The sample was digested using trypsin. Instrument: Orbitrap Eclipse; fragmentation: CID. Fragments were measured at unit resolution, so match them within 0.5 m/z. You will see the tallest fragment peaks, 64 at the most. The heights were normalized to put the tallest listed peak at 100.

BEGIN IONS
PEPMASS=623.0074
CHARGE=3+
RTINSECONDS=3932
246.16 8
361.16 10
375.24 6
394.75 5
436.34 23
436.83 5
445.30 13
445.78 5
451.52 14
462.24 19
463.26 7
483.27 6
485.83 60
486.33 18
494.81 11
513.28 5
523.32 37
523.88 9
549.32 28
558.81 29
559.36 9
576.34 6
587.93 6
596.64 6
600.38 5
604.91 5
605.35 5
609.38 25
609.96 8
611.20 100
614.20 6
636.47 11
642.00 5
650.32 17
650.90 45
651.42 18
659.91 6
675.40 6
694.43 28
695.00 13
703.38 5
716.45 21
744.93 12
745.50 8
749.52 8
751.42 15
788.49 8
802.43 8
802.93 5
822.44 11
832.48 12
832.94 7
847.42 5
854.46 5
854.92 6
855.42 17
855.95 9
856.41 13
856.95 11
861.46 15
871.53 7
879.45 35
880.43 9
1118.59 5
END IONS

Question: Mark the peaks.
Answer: 246.16 y2, 361.16 y3, 462.24 y4, 549.32 y5, 650.32 y6, 751.42 y7, 822.44 y8, 879.45 y9, 675.40 b4, 788.49 b5, 494.81 b7++, 523.32 b8++, 558.81 b9++, 609.38 b10++, 659.91 b11++, 703.38 b12++, 587.93 y12-H2O++, 871.53 b6-H2O, 600.38 b10-H2O++, 650.90 b11-H2O++, 694.43 b12-H2O++, 744.93 b13-H2O++, 802.43 b14-H2O++, 576.34 a3, 445.30 y4-NH3 or b6++, 463.26 y4 isotope, 880.43 y9 isotope

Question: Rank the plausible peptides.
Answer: [TMTpro]-VAEAITVGATTSTDAR (prob. 0.99)

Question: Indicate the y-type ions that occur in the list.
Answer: y2, y3, y4, y5, y6, y7, y8 and y9.

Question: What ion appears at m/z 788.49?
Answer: m/z 788.49 is due to b5, that is, the first 5 residues (VAEAI), charge 1+.